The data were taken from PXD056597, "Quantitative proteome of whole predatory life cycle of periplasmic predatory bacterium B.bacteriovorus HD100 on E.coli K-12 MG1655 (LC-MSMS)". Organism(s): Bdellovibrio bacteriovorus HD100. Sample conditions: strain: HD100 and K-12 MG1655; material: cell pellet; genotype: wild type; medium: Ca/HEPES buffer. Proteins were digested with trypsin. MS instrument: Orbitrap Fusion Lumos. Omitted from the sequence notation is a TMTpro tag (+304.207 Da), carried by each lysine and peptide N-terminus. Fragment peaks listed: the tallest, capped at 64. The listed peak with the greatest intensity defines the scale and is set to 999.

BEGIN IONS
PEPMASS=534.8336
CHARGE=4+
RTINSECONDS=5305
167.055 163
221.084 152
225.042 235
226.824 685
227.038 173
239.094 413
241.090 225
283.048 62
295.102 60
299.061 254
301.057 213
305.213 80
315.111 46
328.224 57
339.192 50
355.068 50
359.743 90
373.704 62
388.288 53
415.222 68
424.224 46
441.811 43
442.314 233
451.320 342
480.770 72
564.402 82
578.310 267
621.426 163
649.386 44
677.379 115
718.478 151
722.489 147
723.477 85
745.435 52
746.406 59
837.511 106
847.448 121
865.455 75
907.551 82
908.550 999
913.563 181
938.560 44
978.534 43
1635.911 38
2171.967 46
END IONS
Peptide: DTGVSTLLLITPGIK
ID confidence: high, 99%
Could also be: none
PTMs: only the fixed ones; Molecular formula: C85[13C]14H172N18[15N]4O28; Precursor error: -0.4 ppm; Explained intensity: 25%; Bond coverage: 8 of 14; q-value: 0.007; Observed mass: 2135.305 Da; Order taken from the database: D1-G3, S5-T6, L8-T11
Fragment ions: whole tag (305.213); internal-TLL (328.224); y4 2+ (359.743); y1 (451.320); y2 (564.402); b3 (578.310); y3 (621.426); a4 (649.386); b4 (677.379); y4 (718.478); b5-H2O (746.406); b6-H2O (847.448); b6 (865.455); b7 (978.534)